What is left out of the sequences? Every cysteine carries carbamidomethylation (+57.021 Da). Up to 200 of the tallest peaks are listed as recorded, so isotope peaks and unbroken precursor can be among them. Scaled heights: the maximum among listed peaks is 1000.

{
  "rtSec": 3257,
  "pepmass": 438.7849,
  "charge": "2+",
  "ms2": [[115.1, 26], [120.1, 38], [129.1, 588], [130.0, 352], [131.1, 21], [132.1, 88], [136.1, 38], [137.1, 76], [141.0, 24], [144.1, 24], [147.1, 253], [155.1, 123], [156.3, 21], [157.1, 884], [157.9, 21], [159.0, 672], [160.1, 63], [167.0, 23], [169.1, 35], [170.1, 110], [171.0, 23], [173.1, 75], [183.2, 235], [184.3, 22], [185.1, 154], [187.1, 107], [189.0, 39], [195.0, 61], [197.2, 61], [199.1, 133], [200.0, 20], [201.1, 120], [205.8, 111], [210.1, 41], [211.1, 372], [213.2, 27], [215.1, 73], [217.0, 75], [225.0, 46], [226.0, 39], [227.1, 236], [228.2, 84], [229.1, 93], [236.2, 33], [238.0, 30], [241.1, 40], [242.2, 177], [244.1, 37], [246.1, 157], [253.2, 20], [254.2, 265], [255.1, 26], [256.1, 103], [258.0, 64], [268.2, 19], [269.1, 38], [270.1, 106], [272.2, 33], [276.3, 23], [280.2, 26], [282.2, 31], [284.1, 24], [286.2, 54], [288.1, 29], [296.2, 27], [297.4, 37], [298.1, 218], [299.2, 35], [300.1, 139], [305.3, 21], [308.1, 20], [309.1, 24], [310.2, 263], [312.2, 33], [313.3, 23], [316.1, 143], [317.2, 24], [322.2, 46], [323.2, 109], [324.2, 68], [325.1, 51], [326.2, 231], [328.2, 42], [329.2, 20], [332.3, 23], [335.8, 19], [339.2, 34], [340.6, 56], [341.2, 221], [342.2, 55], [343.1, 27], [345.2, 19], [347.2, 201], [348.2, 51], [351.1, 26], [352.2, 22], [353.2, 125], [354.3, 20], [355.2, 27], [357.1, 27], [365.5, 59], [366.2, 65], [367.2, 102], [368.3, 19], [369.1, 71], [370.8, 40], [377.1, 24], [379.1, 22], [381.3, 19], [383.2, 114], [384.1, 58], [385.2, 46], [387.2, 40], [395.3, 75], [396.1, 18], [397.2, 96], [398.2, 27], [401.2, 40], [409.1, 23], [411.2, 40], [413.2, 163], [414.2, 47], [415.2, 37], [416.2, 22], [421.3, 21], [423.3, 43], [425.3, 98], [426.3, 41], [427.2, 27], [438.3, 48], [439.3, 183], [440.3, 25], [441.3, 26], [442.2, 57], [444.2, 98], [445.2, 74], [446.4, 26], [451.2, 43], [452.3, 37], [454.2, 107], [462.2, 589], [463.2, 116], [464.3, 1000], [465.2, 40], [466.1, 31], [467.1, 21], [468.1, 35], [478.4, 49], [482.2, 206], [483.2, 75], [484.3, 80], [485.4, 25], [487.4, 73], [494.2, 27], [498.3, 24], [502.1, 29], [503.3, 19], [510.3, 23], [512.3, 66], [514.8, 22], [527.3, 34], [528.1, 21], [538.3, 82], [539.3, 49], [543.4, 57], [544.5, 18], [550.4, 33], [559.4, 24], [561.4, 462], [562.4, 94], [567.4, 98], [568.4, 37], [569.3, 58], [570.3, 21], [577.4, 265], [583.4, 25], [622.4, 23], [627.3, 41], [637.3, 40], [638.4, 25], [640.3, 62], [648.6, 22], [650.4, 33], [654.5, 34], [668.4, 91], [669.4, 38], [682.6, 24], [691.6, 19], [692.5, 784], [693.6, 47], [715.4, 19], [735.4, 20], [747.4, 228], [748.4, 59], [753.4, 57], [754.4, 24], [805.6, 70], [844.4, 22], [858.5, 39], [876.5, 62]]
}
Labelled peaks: 155.1 [y1]; 157.1 [a2]; 185.1 [b2]; 254.2 [y2]; 272.2 [a3]; 282.2 [b3-H2O]; 300.1 [b3]; 367.2 [y3]; 368.3 [y3 iso1]; 395.3 [b4-H2O]; 396.1 [b4-H2O iso1]; 413.2 [b4]; 414.2 [b4 iso1]; 464.3 [y4]; 465.2 [y4 iso1]; 510.3 [b5]; 577.4 [y5]; 692.5 [y6]; 693.6 [y6 iso1]; 805.6 [y7]
Match: ALDIPLVK[+8.0142]
Confidence in the match: secure
Other possibilities: none
Modified residues: a heavy SILAC label on K8
Chemical formula: C35[13C]6H73N7[15N]2O11
Calculated mass: 875.5572 Da
Precursor error: -2.2 ppm
Share of listed intensity explained: 24%
Order taken from the database: none

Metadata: Source organism: Homo sapiens. Sample conditions: strain: HEK293 Flp-In T-REx; material: whole cell lysate; medium: SILAC DMEM high glucose with 10% dialyzed FBS; time: 72 h after siRNA transfection; silac mix: TRABD siRNA versus non-targeting siRNA. The enzyme used for digestion was trypsin. Precursors were fragmented using HCD; instrument: Orbitrap Ascend. Fragment masses are of low resolution, good to about 0.5 m/z.